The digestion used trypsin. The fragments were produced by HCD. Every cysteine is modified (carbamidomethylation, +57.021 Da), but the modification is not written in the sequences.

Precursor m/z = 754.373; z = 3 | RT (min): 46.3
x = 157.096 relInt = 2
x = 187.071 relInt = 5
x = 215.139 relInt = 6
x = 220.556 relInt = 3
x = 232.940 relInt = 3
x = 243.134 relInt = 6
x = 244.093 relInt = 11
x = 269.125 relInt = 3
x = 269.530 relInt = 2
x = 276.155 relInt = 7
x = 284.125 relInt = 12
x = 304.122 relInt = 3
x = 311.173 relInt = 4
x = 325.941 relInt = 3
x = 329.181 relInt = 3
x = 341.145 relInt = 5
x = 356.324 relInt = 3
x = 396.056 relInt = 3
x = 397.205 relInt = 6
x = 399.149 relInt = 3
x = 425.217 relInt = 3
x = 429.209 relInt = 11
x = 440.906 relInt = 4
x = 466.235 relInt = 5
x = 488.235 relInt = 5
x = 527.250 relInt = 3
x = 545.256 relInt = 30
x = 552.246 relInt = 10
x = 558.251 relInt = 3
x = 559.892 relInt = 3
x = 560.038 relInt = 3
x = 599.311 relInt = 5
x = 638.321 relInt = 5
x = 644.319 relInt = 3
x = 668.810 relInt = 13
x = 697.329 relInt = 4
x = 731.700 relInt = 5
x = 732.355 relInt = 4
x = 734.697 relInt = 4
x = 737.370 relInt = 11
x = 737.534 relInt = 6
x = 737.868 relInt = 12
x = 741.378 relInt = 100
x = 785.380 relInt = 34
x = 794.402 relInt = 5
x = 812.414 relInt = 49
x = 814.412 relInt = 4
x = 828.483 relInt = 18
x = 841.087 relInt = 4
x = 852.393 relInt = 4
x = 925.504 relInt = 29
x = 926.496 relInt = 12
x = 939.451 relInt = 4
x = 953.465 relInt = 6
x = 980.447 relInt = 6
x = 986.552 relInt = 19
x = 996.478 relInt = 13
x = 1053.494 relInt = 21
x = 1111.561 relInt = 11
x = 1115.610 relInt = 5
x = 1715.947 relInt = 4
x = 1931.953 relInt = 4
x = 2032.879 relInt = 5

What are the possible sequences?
{"ADGLGGKGEPGGGPGELAPVGPDEK": "firm, 99%"}

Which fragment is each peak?
- internal VG, 157.096
- b_2, 187.071
- internal EL-CO, 215.139
- internal EL, 243.134
- b_3, 244.093
- internal PGGG, 269.125
- y_2, 276.155
- internal GEP, 284.125
- internal GEPG, 341.145
- internal PGEL, 397.205
- internal GPDE, 399.149
- y_4, 488.235
- b_13++, 527.250
- y_5, 545.256
- b_7, 599.311
- b_8-H2O, 638.321
- y_6, 644.319
- b_16++, 668.810
- y_7, 741.378
- b_9, 785.380
- y_8-H2O, 794.402
- y_8, 812.414
- y_9, 925.504
- b_11, 939.451
- b_12, 996.478
- b_13, 1053.494
- y_11, 1111.561

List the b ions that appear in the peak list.
b2, b3, b7, b9, b11, b12, b13 and b16.